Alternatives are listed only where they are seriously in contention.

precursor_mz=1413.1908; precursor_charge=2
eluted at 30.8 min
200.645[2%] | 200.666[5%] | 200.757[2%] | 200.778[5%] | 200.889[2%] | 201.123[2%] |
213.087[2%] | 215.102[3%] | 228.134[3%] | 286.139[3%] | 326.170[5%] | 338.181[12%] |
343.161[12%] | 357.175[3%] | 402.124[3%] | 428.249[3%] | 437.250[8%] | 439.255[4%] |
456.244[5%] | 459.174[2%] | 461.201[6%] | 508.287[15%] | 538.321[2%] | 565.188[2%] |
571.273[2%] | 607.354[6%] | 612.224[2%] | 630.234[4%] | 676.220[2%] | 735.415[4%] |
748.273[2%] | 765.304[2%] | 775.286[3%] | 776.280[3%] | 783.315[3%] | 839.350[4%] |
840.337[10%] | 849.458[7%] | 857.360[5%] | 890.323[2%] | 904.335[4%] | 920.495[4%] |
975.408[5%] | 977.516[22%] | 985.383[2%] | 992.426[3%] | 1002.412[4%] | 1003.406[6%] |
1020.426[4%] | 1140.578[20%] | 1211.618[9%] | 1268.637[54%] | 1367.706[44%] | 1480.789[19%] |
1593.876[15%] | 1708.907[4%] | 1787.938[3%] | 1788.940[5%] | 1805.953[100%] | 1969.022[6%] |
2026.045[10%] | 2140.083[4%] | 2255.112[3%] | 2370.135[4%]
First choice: GAVDIDDNGYPDLIVGAYGANQVAVYR [very strong, 99%]
Mods: none; Monoisotopic mass: 2824.3668 Da; Mass error: +0.1 ppm; Intensity explained: 88%; Cleavages seen: 23 of 26; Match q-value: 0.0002; From protein: Integrin alpha-IIb (ITGA2B, P08514); Protein positions: 454-480; Taxon: Homo sapiens; Stretches of unproven order: G1-V3, Y26-R27
Peak assignments:
338.181: y2+
437.250: y3+
508.287: y4+
607.354: y5+
735.415: y6+
849.458: y7+
920.495: y8+
977.516: y9+
1140.578: y10+
1211.618: y11+
1268.637: y12+
1367.706: y13+
1480.789: y14+
1593.876: y15+
1708.907: y16+
1805.953: y17+
1969.022: y18+
2026.045: y19+
2140.083: y20+
2255.112: y21+
2370.135: y22+
228.134: b3+
343.161: b4+
456.244: b5+
571.273: b6+
857.360: b9+
1020.426: b10+
1787.938: y17-H2O+
1788.940: y17-NH3+
783.315: b8-NH3+
839.350: b9-H2O+
840.337: b9-NH3+
1002.412: b10-H2O+
1003.406: b10-NH3+
428.249: a5+
992.426: a10+
213.087: internal PD
215.102: internal VD
286.139: internal AVD
326.170: internal PDL
402.124: internal DDNG
439.255: internal PDLI
459.174: internal DIDD
538.321: internal PDLIV

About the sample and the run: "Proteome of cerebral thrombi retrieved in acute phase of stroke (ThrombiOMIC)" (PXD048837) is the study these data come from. The sample comes from Homo sapiens. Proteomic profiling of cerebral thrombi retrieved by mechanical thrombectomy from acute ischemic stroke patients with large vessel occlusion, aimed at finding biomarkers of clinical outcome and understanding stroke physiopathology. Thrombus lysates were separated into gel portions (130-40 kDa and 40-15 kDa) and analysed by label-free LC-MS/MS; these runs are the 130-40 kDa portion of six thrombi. Conditions of this sample: material: cerebral thrombus; clinical group: acute ischemic stroke with large vessel occlusion; treatment: mechanical thrombectomy; extract: gel portion 130-40 kDa, in-gel tryptic digest. Digestion: trypsin. Acquired on Q Exactive with HCD.